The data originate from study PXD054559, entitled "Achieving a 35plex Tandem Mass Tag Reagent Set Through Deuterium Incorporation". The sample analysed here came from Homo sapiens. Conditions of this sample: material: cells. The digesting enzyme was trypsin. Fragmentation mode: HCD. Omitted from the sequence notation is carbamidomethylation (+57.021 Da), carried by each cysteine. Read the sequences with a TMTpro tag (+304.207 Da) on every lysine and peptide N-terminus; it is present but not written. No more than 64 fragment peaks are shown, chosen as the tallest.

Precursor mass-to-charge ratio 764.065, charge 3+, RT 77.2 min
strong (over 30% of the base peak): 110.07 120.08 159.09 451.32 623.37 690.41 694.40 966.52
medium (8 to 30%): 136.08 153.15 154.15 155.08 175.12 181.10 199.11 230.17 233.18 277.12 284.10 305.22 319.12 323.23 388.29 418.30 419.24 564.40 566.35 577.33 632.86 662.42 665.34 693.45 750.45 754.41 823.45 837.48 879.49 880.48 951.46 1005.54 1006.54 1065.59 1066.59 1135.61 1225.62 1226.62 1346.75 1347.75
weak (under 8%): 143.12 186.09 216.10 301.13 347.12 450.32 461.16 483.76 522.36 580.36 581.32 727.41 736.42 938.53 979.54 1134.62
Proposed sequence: GTGGIFEVCWNAAGDK, confident, 99%
Modifications: only the fixed ones
Elemental formula: C89[13C]14H158N22[15N]4O30S
Theoretical neutral mass: 2289.1709 Da
Matched intensity: 61%
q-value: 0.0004
Protein match: F-box-like/WD repeat-containing protein TBL1XR1 (TBL1XR1, Q9BZK7)
Residues: 482-497
Residues the ladder does not order: G1-G4, N11-A12
Annotation: imm F 120.08 | b5 690.41 | y1 451.32 | imm W 159.09 | b7 966.52 | y4 694.40 | y3 623.37 | b6 837.48 | intact tag 305.22 | b8 13C 1066.59 | b4 577.33 | internal FE 277.12 | b8 1065.59 | a5 662.42 | y2 566.35 | b9 13C 1226.62 | y6 879.49 | internal CW-CO 319.12 | b9 1225.62 | internal CWN 461.16 | internal CW 347.12 | a7 938.53 | internal TGG 216.10 | internal NA 186.09 | internal WN 301.13